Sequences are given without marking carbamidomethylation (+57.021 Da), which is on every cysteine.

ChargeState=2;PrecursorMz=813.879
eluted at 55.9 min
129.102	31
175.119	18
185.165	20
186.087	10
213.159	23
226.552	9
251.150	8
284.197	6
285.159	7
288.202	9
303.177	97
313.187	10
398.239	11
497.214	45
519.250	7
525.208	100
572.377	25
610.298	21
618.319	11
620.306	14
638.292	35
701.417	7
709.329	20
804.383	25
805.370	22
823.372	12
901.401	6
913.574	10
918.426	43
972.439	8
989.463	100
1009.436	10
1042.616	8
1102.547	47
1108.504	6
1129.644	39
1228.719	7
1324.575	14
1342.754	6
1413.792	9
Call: [Gln->pyro-Glu]-QFEHLANGEVTDQR (99%)
Modifications: cyclisation to pyroglutamate on the N-terminus
Formula: C69H103N21O25
Matched intensity: 74%
Stretches of unproven order: Q1-E3, G8-E9, T11-D12
Annotated peaks: 175.119 (y1) | 186.087 (internal AN) | 251.150 (internal HL) | 303.177 (y2) | 497.214 (a4) | 519.250 (y4) | 525.208 (b4) | 610.298 (a5) | 618.319 (y5) | 620.306 (y11 2+) | 638.292 (b5) | 709.329 (b6) | 804.383 (y7) | 805.370 (precursor-NH3 2+) | 823.372 (b7) | 901.401 (y8-NH3) | 918.426 (y8) | 972.439 (y9-NH3) | 989.463 (y9) | 1009.436 (b9) | 1102.547 (y10) | 1108.504 (b10) | 1324.575 (b12)

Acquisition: In terms of species, the sample is from Fervidobacterium pennivorans DSM 9078. Recorded for this sample: strain: DSM 9078; genome: CP003260. Digestion was done with trypsin. MS used: Orbitrap Exploris 480.